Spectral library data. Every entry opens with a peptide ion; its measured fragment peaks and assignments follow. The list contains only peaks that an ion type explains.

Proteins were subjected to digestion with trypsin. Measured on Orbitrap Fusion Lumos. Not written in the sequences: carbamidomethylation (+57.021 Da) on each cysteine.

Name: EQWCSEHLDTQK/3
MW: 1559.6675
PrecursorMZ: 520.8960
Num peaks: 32
101.0707 6 immonium Q
102.0549 13 a1
110.0711 9 immonium H
129.1020 29 y1-H2O
130.0860 14 y1-NH3
133.0428 12 immonium C(cam)
147.1126 22 y1
159.0914 90 immonium W
230.1127 6 a2
240.0977 32 b2-H2O
258.1080 10 b2
258.1441 9 y2-NH3
319.1217 6 internal WC-CO
347.1162 10 internal WC
354.1388 8 internal SEH
366.1755 5 internal HLD
376.2182 23 y3
426.1762 9 b3-H2O
426.7121 5 y7-H2O++
491.2445 20 y4
514.1704 5 internal CSEH
550.2474 7 y9-H2O++
604.3283 26 y5
741.3870 43 y6
870.4308 14 y7
939.4485 7 y8-H2O
957.4623 81 y8
1100.4694 27 y9-NH3
1117.4917 100 y9
1286.5452 55 y10-NH3
1303.5707 34 y10
1414.6030 16 y11-NH3
Confidence: almost certain, 99%

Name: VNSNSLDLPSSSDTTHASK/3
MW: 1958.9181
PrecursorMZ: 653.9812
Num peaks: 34
110.0711 11 immonium H
129.1021 9 y1-H2O
147.1123 4 y1
157.0968 4 internal PS-CO
173.1281 2 internal SL-CO
185.0918 3 internal PS
197.0921 7 b2-NH3
201.1221 5 internal SL
202.0816 8 internal NS
214.1185 13 b2
229.1177 2 internal LD
234.1444 3 y2
271.1033 4 internal SNS-H2O
289.1138 3 internal SNS
301.1499 3 b3
305.1819 3 y3
316.1508 7 internal SLD
430.1927 4 internal NSLD
442.2334 11 y4
474.1807 3 internal PSSSD
543.2876 4 y5
550.2541 3 y11-H2O++
615.8036 3 y12++
644.3383 9 y6
730.3361 4 b7
759.3625 5 y7
846.3915 7 y8
933.4213 15 y9
1002.4489 2 y10-H2O
1020.4536 24 y10
1099.5002 10 y11-H2O
1117.5092 100 y11
1230.5894 8 y12
1345.6158 6 y13
Confidence: almost certain, 99%

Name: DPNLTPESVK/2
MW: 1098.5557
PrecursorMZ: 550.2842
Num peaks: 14
129.1021 53 y1-H2O
130.0862 16 y1-NH3
147.1127 53 y1
185.0921 33 a2
213.0869 18 b2
327.1295 38 b3
333.2119 18 y3
412.2171 7 a4
440.2141 11 b4
559.3077 100 y5
660.3549 71 y6
773.4401 36 y7
887.4823 34 y8
984.5353 15 y9
Confidence: almost certain, 99%

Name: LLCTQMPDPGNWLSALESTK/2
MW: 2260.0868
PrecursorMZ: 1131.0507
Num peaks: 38
101.0707 3 immonium Q
133.0429 26 immonium C(cam)
199.1798 12 a2
213.0869 4 internal PD
227.1745 15 b2
230.1128 10 internal TQ
234.0891 4 internal CT-CO
244.0745 5 internal CT-H2O
262.0847 9 internal CT
269.1236 6 internal PGN
274.1215 6 internal LC
335.1937 10 y3
361.1550 5 internal TQM
372.1326 11 internal CTQ-H2O
387.2045 15 b3
390.1435 30 internal CTQ
446.2240 3 y4-H2O
455.2041 7 internal PGNW
464.2369 10 y4
470.2412 3 b4-H2O
481.2065 4 internal PDPGN
503.2290 7 internal LCTQ
521.1827 6 internal CTQM
568.2884 8 internal PGNWL
577.3201 7 y5
616.3081 6 b5
648.3553 8 y6
651.8373 4 y12++
717.3813 3 y7-H2O
735.3864 34 y7
747.3497 3 b6
848.4684 15 y8
1034.5450 11 y9
1148.5896 3 y10
1205.6143 6 y11
1285.6488 6 y12-NH3
1302.6659 100 y12
1514.7335 45 y14
Confidence: almost certain, 99%

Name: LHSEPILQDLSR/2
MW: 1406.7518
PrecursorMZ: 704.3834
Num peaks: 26
110.0711 19 immonium H
175.1188 6 y1
223.1554 15 a2
225.0985 7 internal HS
251.1496 63 b2
320.1723 9 b3-H2O
336.1296 2 internal HSE-H2O
338.1816 12 b3
354.1392 4 internal HSE
375.2340 13 y3
439.2314 2 a4
449.2131 6 b4-H2O
467.2225 7 b4
471.2706 1 y8++
490.2624 3 y4
618.3184 4 y5
714.3734 2 y6-NH3
731.4001 5 y6
844.4857 2 y7
924.5082 1 y8-NH3
941.5383 83 y8
1052.5634 4 y9-H2O
1070.5807 21 y9
1157.6136 100 y10
1276.6658 13 y11-H2O
1294.6729 20 y11
Confidence: almost certain, 99%